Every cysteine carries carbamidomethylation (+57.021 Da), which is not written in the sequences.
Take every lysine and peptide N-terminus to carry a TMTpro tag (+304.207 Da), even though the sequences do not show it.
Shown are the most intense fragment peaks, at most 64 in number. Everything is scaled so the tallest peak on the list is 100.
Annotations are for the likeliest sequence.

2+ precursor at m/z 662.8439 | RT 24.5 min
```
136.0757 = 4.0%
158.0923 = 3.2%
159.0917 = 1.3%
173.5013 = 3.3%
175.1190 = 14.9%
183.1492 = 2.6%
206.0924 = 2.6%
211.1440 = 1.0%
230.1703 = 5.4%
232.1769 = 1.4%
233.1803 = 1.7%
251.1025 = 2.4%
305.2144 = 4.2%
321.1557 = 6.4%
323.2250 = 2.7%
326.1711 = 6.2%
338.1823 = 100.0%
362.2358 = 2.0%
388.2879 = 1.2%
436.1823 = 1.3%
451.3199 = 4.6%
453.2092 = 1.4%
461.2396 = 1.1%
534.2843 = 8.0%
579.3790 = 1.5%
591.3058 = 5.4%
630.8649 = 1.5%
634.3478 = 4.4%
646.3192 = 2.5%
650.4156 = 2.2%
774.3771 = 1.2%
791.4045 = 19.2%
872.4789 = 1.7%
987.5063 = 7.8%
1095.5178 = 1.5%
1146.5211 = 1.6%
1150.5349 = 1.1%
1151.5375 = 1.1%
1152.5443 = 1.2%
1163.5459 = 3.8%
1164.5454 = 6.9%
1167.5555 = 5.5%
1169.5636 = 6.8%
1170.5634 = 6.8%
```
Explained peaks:
ion	m/z
y1+	175.1190
y2+	338.1823
y3+	453.2092
y7+	791.4045
b1+	362.2358
b3+	534.2843
b4+	591.3058
b7+	872.4789
b8+	987.5063
y1-NH3+	158.0923
y2-NH3+	321.1557
y3-NH3+	436.1823
y5-NH3+	646.3192
y7-NH3+	774.3771
int PI-CO	183.1492
int PI	211.1440
int PID	326.1711
imm(Y)	136.0757
tag ion	305.2144
Suggested sequence: GGDGAPIDYR
Confidence: confident, 99%
Molecular formula: C51[13C]7H90N14[15N]2O19; Calculated mass: 1323.6744 Da; Precursor error: -0.8 ppm; Explained intensity: 72%; Backbone bonds with an ion: 6 of 9; Protein's organism: Rattus norvegicus; Neutral mass: 1323.673 Da; Residues whose order the peaks leave open: G2-D3, A5-I7

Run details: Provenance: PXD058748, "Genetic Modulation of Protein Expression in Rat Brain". This sample is of Rattus norvegicus origin. For digestion, trypsin was used. For these measurements the instrument was Orbitrap Fusion and fragmentation was done by HCD.